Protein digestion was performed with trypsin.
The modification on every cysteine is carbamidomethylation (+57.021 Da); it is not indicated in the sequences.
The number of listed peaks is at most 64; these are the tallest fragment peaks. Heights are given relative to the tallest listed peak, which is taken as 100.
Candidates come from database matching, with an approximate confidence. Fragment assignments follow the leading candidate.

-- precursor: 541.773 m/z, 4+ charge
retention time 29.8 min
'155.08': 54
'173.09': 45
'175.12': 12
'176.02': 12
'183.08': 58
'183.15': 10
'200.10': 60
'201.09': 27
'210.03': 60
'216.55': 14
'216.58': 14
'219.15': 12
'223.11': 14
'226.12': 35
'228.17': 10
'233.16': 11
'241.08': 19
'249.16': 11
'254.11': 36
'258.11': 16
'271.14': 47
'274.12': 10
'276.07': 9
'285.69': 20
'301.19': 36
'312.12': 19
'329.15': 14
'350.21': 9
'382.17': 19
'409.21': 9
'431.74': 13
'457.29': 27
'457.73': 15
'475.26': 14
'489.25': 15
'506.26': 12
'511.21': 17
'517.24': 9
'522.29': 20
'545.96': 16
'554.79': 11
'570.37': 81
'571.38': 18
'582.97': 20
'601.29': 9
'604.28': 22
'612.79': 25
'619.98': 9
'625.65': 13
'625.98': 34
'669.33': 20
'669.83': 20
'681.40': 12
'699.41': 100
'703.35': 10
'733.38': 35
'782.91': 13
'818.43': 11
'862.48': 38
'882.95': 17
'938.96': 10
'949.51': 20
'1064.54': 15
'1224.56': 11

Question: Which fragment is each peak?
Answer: 301.19: y3 +PGK, 457.29: y4 +R, 570.37: y5 +I, 285.69: y5++, 699.41: y6 +E, 350.21: y6++, 862.48: y7 +Y, 431.74: y7++, 949.51: y8 +S, 475.26: y8++, 1064.54: y9 +D, 1224.56: y10 +C, 612.79: y10++, 669.33: y11++ +L, 733.38: y12++ +K, 489.25: y12+++, 782.91: y13++ +V, 818.43: y14++ +A, 545.96: y14+++, 882.95: y15++ +E, 201.09: b2 +EA, 681.40: y6-H2O, 604.28: y10-NH3++, 183.08: b2-H2O, 254.11: b3-H2O, 382.17: b4-H2O, 511.21: b5-H2O, 173.09: a2, 155.08: internal PG, 200.10: internal AQ, 228.17: internal VK, 258.11: internal QE, 271.14: internal AAQ, 274.12: internal LC, 276.07: internal CD, 329.15: internal AQE, 517.24: internal KLCD, 669.83: y11++ iso1

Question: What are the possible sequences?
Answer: EAAQEAVKLCDSYEIRPGK
Estimated confidence: 0.99

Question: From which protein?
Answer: Heterogeneous nuclear ribonucleoprotein R (HNRNPR, O43390), residues 217 to 235.